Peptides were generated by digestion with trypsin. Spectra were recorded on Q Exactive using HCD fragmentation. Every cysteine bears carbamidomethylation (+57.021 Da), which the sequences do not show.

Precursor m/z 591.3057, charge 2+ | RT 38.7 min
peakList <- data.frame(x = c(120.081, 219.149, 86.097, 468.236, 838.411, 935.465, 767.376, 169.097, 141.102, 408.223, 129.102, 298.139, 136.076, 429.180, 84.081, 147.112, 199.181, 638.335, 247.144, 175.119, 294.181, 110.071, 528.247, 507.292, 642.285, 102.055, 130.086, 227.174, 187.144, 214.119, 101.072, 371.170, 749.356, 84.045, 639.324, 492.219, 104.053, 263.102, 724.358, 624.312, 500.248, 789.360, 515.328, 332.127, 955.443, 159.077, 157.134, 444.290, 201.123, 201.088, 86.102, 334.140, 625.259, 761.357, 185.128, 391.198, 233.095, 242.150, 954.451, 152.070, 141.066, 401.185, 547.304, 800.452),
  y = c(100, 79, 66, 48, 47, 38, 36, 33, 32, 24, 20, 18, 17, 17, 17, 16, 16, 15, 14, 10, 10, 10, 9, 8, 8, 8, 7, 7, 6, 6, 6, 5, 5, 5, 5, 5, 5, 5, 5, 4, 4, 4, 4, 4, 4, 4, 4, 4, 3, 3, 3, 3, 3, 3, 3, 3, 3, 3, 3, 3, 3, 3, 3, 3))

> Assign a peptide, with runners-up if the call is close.
FVPAEMVNFK
ID confidence: 0.99

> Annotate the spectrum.
mz,ion
147.112,y1+
294.181,y2+
408.223,y3+
507.292,y4+
638.335,y5+
767.376,y6+
838.411,y7+
935.465,y8+
468.236,y8++
247.144,b2+
129.102,y1-H2O+
130.086,y1-NH3+
391.198,y3-NH3+
219.149,a2+
141.102,internal-PA-CO
169.097,internal-PA
201.088,internal-AE
214.119,internal-VN
298.139,internal-PAE
332.127,internal-AEM
429.180,internal-PAEM
528.247,internal-PAEMV
84.045,imm. E-H2O
84.081,imm. K-NH3
102.055,imm. E
104.053,imm. M
120.081,imm. F

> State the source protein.
Pyridine nucleotide-disulfide oxidoreductase (HMP0721_2297, E6MJW2, Pseudoramibacter alactolyticus), residues 389 to 398.